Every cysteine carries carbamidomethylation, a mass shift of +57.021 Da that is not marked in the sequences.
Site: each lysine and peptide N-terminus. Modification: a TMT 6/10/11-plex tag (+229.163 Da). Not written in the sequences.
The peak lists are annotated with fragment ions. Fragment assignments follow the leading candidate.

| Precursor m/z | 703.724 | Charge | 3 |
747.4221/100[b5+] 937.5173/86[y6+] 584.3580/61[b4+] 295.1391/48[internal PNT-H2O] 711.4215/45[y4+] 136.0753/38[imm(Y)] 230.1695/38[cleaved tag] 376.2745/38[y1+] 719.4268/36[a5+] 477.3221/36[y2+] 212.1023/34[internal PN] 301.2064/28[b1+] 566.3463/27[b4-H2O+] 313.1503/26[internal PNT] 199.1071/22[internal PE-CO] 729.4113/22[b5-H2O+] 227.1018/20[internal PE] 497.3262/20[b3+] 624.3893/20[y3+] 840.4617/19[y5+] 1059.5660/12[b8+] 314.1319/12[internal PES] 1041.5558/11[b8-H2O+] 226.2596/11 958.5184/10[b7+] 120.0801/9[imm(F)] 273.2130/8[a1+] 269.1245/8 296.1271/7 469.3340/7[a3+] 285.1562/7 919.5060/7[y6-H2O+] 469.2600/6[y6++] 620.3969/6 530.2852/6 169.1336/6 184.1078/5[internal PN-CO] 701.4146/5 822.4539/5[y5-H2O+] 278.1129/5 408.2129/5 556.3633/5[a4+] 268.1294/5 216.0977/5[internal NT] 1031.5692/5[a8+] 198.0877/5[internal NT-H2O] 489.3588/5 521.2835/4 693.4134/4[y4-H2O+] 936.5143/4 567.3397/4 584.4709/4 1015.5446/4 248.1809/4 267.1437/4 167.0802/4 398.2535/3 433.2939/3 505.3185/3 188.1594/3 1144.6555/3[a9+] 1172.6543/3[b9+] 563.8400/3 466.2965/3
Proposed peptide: APVSYPNTLPESFTK
Est. probability: 0.99
Competing matches: n/a
Molecular formula: C92[13C]8H155N19[15N]2O28
Monoisotopic mass: 2108.1560 Da
Explained intensity: 88%
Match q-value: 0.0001
Organism: Homo sapiens
Residues whose order the peaks leave open: P2-V3, P6-N7

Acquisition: The biological material was derived from Homo sapiens. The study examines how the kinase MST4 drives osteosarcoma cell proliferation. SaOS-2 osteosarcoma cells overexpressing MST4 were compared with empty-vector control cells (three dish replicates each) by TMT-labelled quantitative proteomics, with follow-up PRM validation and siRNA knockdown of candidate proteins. Sample details: strain: SaOS-2; material: osteosarcoma cells; tmt mix: MST4 overexpression and empty vector control, three replicates each. Cleavage enzyme: trypsin. Fragmentation was carried out by HCD, with Orbitrap Fusion as the instrument.